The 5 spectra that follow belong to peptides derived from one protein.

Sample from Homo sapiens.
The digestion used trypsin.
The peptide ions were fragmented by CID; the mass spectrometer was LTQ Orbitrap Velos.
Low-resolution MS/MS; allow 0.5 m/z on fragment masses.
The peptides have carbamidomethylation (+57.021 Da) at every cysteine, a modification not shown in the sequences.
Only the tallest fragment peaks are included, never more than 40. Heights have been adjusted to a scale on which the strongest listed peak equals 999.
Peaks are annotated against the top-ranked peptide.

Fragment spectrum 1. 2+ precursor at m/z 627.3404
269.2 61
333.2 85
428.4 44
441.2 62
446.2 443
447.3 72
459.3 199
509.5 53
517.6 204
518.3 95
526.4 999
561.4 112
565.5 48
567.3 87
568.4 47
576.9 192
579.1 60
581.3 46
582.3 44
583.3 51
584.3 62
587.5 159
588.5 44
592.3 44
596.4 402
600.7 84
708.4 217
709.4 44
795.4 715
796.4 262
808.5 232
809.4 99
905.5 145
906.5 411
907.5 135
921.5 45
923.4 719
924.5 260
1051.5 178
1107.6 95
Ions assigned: 333.2 y(3) | 446.2 y(4) | 561.4 y(5) | 708.4 y(6) | 795.4 y(7) | 923.4 y(8) | 1051.5 y(9) | 526.4 y(9)(2+) | 576.9 y(10)(2+) | 459.3 b(4) | 808.5 b(7) | 921.5 b(8) | 1107.6 b(10) | 428.4 y(4)-H2O | 905.5 y(8)-H2O | 906.5 y(8)-NH3 | 441.2 b(4)-H2O | 518.3 a(5) | 447.3 y(4) 13C | 709.4 y(6) 13C | 796.4 y(7) 13C | 809.4 b(7) 13C | 907.5 y(8)-NH3 13C | 924.5 y(8) 13C
Putative peptide: TTKQSFDLSVK [very strong, 99%]

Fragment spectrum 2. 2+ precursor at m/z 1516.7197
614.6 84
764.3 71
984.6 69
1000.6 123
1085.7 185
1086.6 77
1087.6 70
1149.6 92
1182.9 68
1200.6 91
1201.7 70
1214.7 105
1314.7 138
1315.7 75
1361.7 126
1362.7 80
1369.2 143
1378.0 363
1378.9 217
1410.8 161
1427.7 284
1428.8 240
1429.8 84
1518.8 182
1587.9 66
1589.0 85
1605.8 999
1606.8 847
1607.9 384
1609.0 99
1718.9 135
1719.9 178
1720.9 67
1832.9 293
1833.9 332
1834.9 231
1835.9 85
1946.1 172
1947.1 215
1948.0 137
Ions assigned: 614.6 y(4) | 984.6 y(7) | 1214.7 y(9) | 1361.7 y(10) | 1605.8 y(12) | 1718.9 y(13) | 1832.9 y(14) | 1946.1 y(15) | 1378.0 y(22)(2+) | 764.3 b(6) | 1000.6 b(8) | 1200.6 b(10) | 1314.7 b(11) | 1427.7 b(12) | 1587.9 y(12)-H2O | 1410.8 b(12)-NH3 | 1085.7 y(8) or y(17)(2+) | 1201.7 b(10) 13C | 1315.7 b(11) 13C | 1362.7 y(10) 13C | 1428.8 b(12) 13C | 1606.8 y(12) 13C | 1719.9 y(13) 13C | 1833.9 y(14) 13C | 1947.1 y(15) 13C
Putative peptide: YDKNQDVHSINLPFFETLQEYFER [very strong, 99%]

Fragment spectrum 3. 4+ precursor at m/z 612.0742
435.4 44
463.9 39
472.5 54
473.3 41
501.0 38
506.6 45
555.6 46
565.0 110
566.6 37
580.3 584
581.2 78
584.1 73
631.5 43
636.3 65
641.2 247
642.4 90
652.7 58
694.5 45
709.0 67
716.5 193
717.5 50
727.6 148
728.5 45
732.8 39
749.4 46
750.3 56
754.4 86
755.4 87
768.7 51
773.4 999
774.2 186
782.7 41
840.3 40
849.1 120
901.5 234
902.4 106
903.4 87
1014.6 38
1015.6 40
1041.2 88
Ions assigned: 641.2 y(5) | 754.4 y(6) | 901.5 y(7) | 1014.6 y(8) | 849.1 y(13)(2+) | 1041.2 y(17)(2+) | 727.6 y(18)(3+) | 636.3 b(6) | 749.4 b(7) | 716.5 b(12)(2+) | 773.4 b(13)(2+) or y(19)(3+) | 642.4 y(5) 13C | 902.4 y(7) 13C
Putative peptide: KHVAEAICKEQHLFLPFSYK [very strong, 99%]

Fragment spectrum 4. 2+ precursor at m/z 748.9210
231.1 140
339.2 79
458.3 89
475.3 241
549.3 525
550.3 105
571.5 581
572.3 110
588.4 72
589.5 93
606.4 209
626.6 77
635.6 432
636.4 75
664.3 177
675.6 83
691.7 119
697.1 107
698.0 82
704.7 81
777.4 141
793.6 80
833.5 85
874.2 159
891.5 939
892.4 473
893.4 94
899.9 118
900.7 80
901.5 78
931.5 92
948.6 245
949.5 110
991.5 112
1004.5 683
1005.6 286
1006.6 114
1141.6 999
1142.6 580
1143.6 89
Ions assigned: 549.3 y(4) | 664.3 y(5) | 777.4 y(6) | 891.5 y(7) | 1004.5 y(8) | 1141.6 y(9) | 571.5 y(9)(2+) | 635.6 y(10)(2+) | 606.4 b(5) | 833.5 b(7) | 948.6 b(8) | 626.6 y(10)-H2O(2+) | 339.2 b(3)-NH3 | 475.3 b(4)-H2O | 588.4 b(5)-H2O | 589.5 b(5)-NH3 | 931.5 b(8)-NH3 | 550.3 y(4) 13C | 892.4 y(7) 13C | 949.5 b(8) 13C | 1005.6 y(8) 13C | 1142.6 y(9) 13C
Putative peptide: NLKHINIDQFVR [very strong, 99%]

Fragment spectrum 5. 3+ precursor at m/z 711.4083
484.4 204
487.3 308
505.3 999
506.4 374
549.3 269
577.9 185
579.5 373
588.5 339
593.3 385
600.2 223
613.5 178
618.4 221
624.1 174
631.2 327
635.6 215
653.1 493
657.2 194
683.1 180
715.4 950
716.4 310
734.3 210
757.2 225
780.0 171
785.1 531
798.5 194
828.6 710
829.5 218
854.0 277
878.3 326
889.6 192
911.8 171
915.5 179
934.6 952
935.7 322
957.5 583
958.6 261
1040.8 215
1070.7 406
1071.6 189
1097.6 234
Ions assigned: 505.3 y(5) | 618.4 y(6) | 715.4 y(7) | 828.6 y(8) | 957.5 y(9) | 1070.7 y(10) | 600.2 y(11)(2+) | 757.2 y(14)(2+) | 878.3 y(16)(2+) | 934.6 y(17)(2+) | 734.3 b(6) | 588.5 b(10)(2+) | 653.1 b(11)(2+) | 487.3 y(5)-H2O | 579.5 b(10)-H2O(2+) | 854.0 b(15)-H2O(2+) | 506.4 y(5) 13C | 716.4 y(7) 13C | 829.5 y(8) 13C | 958.6 y(9) 13C | 1071.6 y(10) 13C
Putative peptide: YTLNKNSLKIEIPLPFGGK [very strong, 99%]

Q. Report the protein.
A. Apolipoprotein B-100 (APOB, P04114).